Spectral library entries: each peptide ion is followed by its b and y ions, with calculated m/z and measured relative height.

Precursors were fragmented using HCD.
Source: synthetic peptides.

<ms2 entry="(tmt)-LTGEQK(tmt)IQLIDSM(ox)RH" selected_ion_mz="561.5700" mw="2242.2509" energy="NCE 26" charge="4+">
<peak_mz>156.077 273.626 331.140 387.682 444.224 444.302 501.323 508.253 546.245 558.345 564.795 614.887 630.366 661.272 678.916 696.734 735.458 743.424 774.356 792.000 849.514 887.440 1015.499</peak_mz>
<h>45 60 45 104 45 30 45 30 89 999 30 358 89 313 373 60 268 15 164 15 30 119 30</h>
<ion>"y1" "y4++" "y5++" "y6++" "y7++" "b2" "b3" "y8++" "y4" "b6++" "y9++" "b7++" "b4" "y5" "b8++" "b14+++" "b9++" "y10++" "y6" "b10++" "b11++" "y7" "y8"</ion>
</ms2>

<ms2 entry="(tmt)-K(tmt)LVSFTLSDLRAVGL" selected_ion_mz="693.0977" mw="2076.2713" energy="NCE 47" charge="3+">
<peak_mz>132.102 189.123 294.218 350.760 400.294 443.810 515.330 517.344 567.868 587.428 624.410 628.414 667.926 700.512 725.440 743.441 781.982 799.581 830.473 886.613 943.557 1033.681 1044.605 1134.729 1191.673 1278.705 1377.774 1490.858</peak_mz>
<h>90 100 659 569 390 539 569 240 300 200 70 999 50 100 250 60 30 90 130 60 50 30 70 30 30 60 50 20</h>
<ion>"y1" "y2" "b1++" "b2++" "b3++" "b4++" "y5" "b5++" "b6++" "b1" "b7++" "y6" "b8++" "b2" "b9++" "y7" "b10++" "b3" "y8" "b4" "y9" "b5" "y10" "b6" "y11" "y12" "y13" "y14"</ion>
</ms2>

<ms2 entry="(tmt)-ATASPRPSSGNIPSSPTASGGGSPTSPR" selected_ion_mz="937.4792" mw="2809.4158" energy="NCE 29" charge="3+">
<peak_mz>175.119 272.172 301.207 402.255 407.243 473.292 557.304 560.324 586.289 628.333 629.805 684.875 721.847 733.402 758.379 776.918 815.401 820.434 902.433 919.484 955.003 973.470 998.518 1055.540 1084.051 1126.057 1127.567 1169.573 1171.570 1205.091 1255.615 1258.602 1270.133 1318.659 1345.634 1368.743 1442.687 1997.952</peak_mz>
<h>60 140 210 90 120 130 100 130 220 529 100 999 260 140 80 150 270 579 380 270 220 220 160 60 70 90 210 90 709 140 360 170 110 100 180 350 949 70</h>
<ion>"y1" "y2" "b1" "b2" "b6++" "b3" "y5" "b4" "y13++" "b11++" "y14++" "b12++" "y16++" "b13++" "y8" "b14++" "y9" "b15++" "y10" "b17++" "b18++" "y11" "b19++" "b21++" "b22++" "y24++" "b23++" "y25++" "y13" "y26++" "y27++" "y14" "b26++" "b27++" "y15" "b12" "y16" "y22"</ion>
</ms2>

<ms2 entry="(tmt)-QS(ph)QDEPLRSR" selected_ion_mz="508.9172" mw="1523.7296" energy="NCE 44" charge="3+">
<peak_mz>175.119 209.630 262.151 266.172 314.698 358.229 379.219 418.252 500.762 531.336 757.432 768.313</peak_mz>
<h>490 30 280 30 999 290 559 50 20 30 40 20</h>
<ion>"y1" "y3++" "y2" "y4++" "y5++" "b1" "y6++" "y3" "y8++" "y4" "y6" "b4"</ion>
</ms2>

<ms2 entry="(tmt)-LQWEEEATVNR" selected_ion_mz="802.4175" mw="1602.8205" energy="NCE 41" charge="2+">
<peak_mz>175.119 289.162 343.254 388.230 471.313 489.278 560.315 657.392 689.358 786.435 818.400 915.477 947.443 1044.520 1115.557 1133.522 1216.605 1261.581</peak_mz>
<h>989 210 969 120 999 120 519 410 300 599 250 549 150 390 220 180 40 110</h>
<ion>"y1" "y2" "b1" "y3" "b2" "y4" "y5" "b3" "y6" "b4" "y7" "b5" "y8" "b6" "b7" "y9" "b8" "y10"</ion>
</ms2>

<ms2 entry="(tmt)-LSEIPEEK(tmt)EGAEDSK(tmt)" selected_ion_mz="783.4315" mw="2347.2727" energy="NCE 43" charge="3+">
<peak_mz>343.254 376.276 430.286 463.308 559.329 578.335 661.372 672.413 707.377 725.893 757.429 778.414 835.436 838.941 898.508 943.493 964.478 1027.551</peak_mz>
<h>370 130 320 529 999 100 20 240 50 10 20 50 120 90 40 10 60 20</h>
<ion>"b1" "y1" "b2" "y2" "b3" "y3" "y8++" "b4" "y4" "y9++" "b9++" "y5" "y6" "y11++" "b6" "b13++" "y7" "b7"</ion>
</ms2>

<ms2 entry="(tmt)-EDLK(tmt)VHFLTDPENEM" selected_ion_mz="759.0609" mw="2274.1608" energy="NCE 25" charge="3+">
<peak_mz>150.058 279.101 393.144 472.794 474.240 522.329 590.858 619.239 664.392 720.934 734.266 771.458 828.972 942.019 999.041 1063.562</peak_mz>
<h>40 30 50 20 40 30 140 270 140 180 20 130 999 190 110 30</h>
<ion>"y1" "y2" "y3" "b4++" "b2" "b5++" "b6++" "y5" "b7++" "b8++" "y6" "b9++" "b10++" "b12++" "b13++" "b14++"</ion>
</ms2>

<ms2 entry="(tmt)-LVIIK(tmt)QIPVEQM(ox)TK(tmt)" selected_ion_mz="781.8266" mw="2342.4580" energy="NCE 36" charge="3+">
<peak_mz>343.254 376.276 442.323 477.323 513.378 539.294 555.407 577.407 624.359 633.949 668.491 682.476 732.010 752.417 796.531 838.495 860.560 881.460 895.036 951.579 980.528 1001.113 1077.581 1153.807 1190.665 1266.891 1592.055</peak_mz>
<h>220 190 190 120 210 40 170 999 30 949 110 30 120 50 130 20 60 50 30 20 10 30 260 110 20 120 10</h>
<ion>"b1" "y1" "b2" "y2" "b5++" "y7++" "b3" "b6++" "y3" "b7++" "b4" "b8++" "b9++" "y4" "b10++" "y10++" "b11++" "y5" "y11++" "y12++" "y6" "y13++" "y7" "b6" "y8" "b7" "b10"</ion>
</ms2>

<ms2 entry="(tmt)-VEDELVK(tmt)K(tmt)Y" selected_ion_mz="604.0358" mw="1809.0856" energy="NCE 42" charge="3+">
<peak_mz>329.239 448.802 458.281 498.336 539.339 554.878 573.308 619.400 636.384 676.913 702.351 815.435 896.597 914.503 995.665 1481.862</peak_mz>
<h>360 70 340 120 470 160 999 320 140 130 909 799 190 529 130 120</h>
<ion>"b1" "y3++" "b2" "y4++" "y2" "y5++" "b3" "y6++" "b7++" "y7++" "b4" "b5" "y3" "b6" "y4" "y8"</ion>
</ms2>

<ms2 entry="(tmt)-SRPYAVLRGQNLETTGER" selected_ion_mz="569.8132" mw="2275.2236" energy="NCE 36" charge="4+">
<peak_mz>175.119 231.619 237.155 282.143 285.682 304.162 317.202 361.183 367.213 391.575 402.732 410.582 452.266 453.268 462.231 473.303 491.283 508.808 528.977 563.278 571.991 586.859 601.983 605.674 615.369 630.818 639.357 658.364 679.399 687.360 692.321 701.378 733.419 736.420 736.894 772.413 792.962 805.405 853.945 857.484 902.471 908.007 919.448 958.531 987.042 1047.506 1104.528</peak_mz>
<h>999 33 597 11 22 43 43 250 33 174 54 43 195 76 358 119 206 206 130 956 565 33 54 282 293 33 195 337 54 217 717 521 22 76 358 489 33 261 174 163 630 98 119 33 163 33 109</h>
<ion>"y1" "y4++" "b2++" "y5++" "b3++" "y2" "b1" "y3" "b4++" "b8+++" "b5++" "b9+++" "b6++" "b10+++" "y4" "b2" "b11+++" "b7++" "b12+++" "y5" "b13+++" "b8++" "y16+++" "b14+++" "b9++" "y11++" "b15+++" "b16+++" "b10++" "y12++" "y6" "b17+++" "b4" "b11++" "y13++" "y14++" "b12++" "y7" "y15++" "b13++" "y16++" "b14++" "y8" "b15++" "b16++" "y9" "y10"</ion>
</ms2>

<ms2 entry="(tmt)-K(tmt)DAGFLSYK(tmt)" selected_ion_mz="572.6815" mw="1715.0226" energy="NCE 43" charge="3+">
<peak_mz>294.218 351.731 376.276 387.250 415.760 489.295 539.339 545.837 587.428 589.353 626.371 670.884 702.455 739.455 773.492 830.514 886.524 943.545 977.582 1014.582 1090.666 1129.609 1177.698</peak_mz>
<h>60 999 440 150 470 410 260 170 50 100 430 10 130 120 40 90 30 50 80 60 30 40 20</h>
<ion>"b1++" "b2++" "y1" "b3++" "b4++" "b5++" "y2" "b6++" "b1" "b7++" "y3" "b8++" "b2" "y4" "b3" "b4" "y5" "y6" "b5" "y7" "b6" "y8" "b7"</ion>
</ms2>